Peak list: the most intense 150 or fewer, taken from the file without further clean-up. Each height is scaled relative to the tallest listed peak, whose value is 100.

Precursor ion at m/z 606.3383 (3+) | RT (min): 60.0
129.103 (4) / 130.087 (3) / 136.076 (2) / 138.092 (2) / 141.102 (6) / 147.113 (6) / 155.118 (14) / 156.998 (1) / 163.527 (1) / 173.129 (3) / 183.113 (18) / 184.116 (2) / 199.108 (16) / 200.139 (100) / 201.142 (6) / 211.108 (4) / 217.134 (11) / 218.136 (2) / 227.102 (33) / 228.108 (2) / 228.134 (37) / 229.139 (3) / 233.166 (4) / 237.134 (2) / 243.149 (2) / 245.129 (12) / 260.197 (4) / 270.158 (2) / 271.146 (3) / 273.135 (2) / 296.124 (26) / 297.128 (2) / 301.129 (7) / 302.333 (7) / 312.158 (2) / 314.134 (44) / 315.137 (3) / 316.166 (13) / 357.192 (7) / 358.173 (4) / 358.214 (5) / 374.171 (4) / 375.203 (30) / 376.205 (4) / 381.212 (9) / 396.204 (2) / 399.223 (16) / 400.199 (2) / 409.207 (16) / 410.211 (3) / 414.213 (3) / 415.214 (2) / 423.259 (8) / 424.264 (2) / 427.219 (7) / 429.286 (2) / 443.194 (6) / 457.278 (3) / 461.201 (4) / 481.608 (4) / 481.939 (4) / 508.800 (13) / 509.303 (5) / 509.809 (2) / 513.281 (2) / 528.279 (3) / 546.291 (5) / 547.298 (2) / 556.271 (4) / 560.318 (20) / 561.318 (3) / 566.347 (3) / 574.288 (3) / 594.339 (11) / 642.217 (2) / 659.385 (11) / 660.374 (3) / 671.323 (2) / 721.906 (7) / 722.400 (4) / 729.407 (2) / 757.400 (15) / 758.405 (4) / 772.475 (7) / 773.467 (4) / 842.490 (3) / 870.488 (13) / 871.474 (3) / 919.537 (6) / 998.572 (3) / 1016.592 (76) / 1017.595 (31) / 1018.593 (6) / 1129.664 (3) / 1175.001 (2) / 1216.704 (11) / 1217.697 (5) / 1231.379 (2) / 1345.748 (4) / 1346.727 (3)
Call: NLFPESIPFLVHYLK
Confidence: very high
Theoretical neutral mass: 1815.9923 Da
Precursor error: +0.4 ppm
Explained intensity: 77%
Bonds covered: 13 of 14
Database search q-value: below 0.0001
Measured neutral mass: 1815.993 Da
Residues whose order the peaks leave open: N1-L2
Interpreted peaks: y1 = 147.113, y2 = 260.197, y3 = 423.259, y4 = 560.318, y5 = 659.385, y6 = 772.475, y7 = 919.537, y8 = 1016.592, y8++ = 508.800, y9 = 1129.664, y10 = 1216.704, y11 = 1345.748, y12++ = 721.906, y12+++ = 481.608, b2 = 228.134, b3 = 375.203, y1-H2O = 129.103, y1-NH3 = 130.087, b2-NH3 = 211.108, b3-H2O = 357.192, b3-NH3 = 358.173, a2 = 200.139, internal-PE-CO = 199.108, internal-FP-CO = 217.134, internal-PE = 227.102, internal-VH = 237.134, internal-FP = 245.129, internal-HY-CO = 273.135, internal-PES-H2O = 296.124, internal-HY = 301.129, internal-PES = 314.134, internal-LFP = 358.214, internal-FPE = 374.171, internal-VHY = 400.199, internal-HYL = 414.213, internal-PESI = 427.219, internal-PFLV = 457.278, internal-FPES = 461.201, internal-LVHY = 513.281, internal-PFLVH = 594.339, internal-PFLVHY = 757.400, imm. Y = 136.076, a2 iso1 = 201.142, internal-FP-CO iso1 = 218.136, internal-PE iso1 = 228.108, b2 iso1 = 229.139, internal-PES-H2O iso1 = 297.128, internal-PES iso1 = 315.137, b3 iso1 = 376.205, y3 iso1 = 424.264, y12+++ iso1 = 481.939, y8++ iso1 = 509.303, y8++ iso2 = 509.809, y4 iso1 = 561.318, internal-PFLVHY iso1 = 758.405, y8 iso1 = 1017.595, y8 iso2 = 1018.593, y10 iso1 = 1217.697

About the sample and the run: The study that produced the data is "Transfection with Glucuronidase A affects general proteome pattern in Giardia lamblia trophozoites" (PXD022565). The origin of the sample is Giardia duodenalis assemblage B. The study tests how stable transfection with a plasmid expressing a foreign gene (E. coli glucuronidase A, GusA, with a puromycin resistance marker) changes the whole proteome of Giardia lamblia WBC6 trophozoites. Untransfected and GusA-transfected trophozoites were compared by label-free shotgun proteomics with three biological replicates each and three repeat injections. Experimental condition: strain: WBC6; material: trophozoites; genotype: wild type (untransfected); medium: modified TYI-S-33. Proteolysis was carried out with trypsin. The spectra come from Q Exactive HF, and fragmentation was by HCD.